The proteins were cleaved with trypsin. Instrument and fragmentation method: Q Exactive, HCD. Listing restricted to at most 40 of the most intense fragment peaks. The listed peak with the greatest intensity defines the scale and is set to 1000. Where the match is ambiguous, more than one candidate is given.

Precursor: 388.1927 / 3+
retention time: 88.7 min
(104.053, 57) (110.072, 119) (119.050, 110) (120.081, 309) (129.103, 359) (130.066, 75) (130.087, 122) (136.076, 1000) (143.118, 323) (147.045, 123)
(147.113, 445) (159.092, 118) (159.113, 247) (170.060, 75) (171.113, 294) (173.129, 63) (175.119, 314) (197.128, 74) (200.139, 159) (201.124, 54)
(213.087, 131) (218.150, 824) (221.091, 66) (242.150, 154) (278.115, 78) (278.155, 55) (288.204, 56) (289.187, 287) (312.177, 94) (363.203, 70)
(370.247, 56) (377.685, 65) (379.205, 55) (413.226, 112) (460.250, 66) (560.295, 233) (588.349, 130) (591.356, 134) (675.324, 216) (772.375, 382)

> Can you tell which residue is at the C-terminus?
The residue is arginine (R).

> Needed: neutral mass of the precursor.
1161.556 Da, obtained as 3 × (m/z − 1.00728).

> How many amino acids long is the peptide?
Length: 10 residues.

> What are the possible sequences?
YGGIPDFTHR
Probability correct: 0.99

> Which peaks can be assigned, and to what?
136.076 immonium Y
772.375 y6
175.119 y1
120.081 immonium F
560.295 y4
675.324 y5
110.072 immonium H
413.226 y3
312.177 y2
278.115 b3
221.091 b2
377.685 y6-H2O^2